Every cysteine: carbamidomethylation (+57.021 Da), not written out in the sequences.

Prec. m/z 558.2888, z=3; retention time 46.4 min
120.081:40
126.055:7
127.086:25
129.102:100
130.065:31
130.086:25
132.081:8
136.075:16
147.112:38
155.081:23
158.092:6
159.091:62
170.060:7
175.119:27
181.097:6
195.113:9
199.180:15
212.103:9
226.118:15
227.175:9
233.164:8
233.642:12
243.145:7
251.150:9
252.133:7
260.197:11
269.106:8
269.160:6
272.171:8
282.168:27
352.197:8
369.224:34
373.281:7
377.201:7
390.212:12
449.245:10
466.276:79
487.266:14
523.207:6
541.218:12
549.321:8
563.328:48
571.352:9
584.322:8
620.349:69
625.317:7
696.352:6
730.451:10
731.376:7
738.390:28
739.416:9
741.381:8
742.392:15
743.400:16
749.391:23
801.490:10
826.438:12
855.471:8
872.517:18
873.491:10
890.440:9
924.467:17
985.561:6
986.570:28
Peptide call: KFGGPPPGWEGPPPPR, almost certain
Elemental formula: C80H113N21O19 | Theoretical neutral mass: 1671.8522 Da | Error: -4.5 ppm | Cleavages seen: 11 of 15 | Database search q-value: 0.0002 | Precursor neutral mass: 1671.845 Da
What each peak is:
120.081:40 = immonium F
126.055:7 = unknown
127.086:25 = int(GP-CO)
129.102:100 = unknown
130.065:31 = unknown
130.086:25 = unknown
132.081:8 = unknown
136.075:16 = unknown
147.112:38 = unknown
155.081:23 = int(GP)
158.092:6 = y1-NH3
159.091:62 = immonium W
170.060:7 = unknown
175.119:27 = y1
181.097:6 = unknown
195.113:9 = int(PP)
199.180:15 = unknown
212.103:9 = int(GGP)
226.118:15 = unknown
227.175:9 = unknown
233.164:8 = unknown
233.642:12 = y4^2
243.145:7 = unknown
251.150:9 = unknown
252.133:7 = int(GPP)
260.197:11 = unknown
269.106:8 = unknown
269.160:6 = unknown
272.171:8 = y2
282.168:27 = y5^2
352.197:8 = y3-NH3
369.224:34 = y3
373.281:7 = unknown
377.201:7 = unknown
390.212:12 = b4
449.245:10 = y4-NH3
466.276:79 = y4
487.266:14 = b5
523.207:6 = unknown
541.218:12 = unknown
549.321:8 = unknown
563.328:48 = y5
571.352:9 = unknown
584.322:8 = b6
620.349:69 = y6
625.317:7 = unknown
696.352:6 = unknown
730.451:10 = unknown
731.376:7 = y7-H2O
738.390:28 = b8
739.416:9 = unknown
741.381:8 = unknown
742.392:15 = unknown
743.400:16 = unknown
749.391:23 = y7
801.490:10 = unknown
826.438:12 = unknown
855.471:8 = unknown
872.517:18 = unknown
873.491:10 = unknown
890.440:9 = unknown
924.467:17 = b9
985.561:6 = unknown
986.570:28 = unknown

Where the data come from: Material from Mus musculus was analysed. Cleaved with trypsin. Data were collected with HCD fragmentation on Q Exactive HF.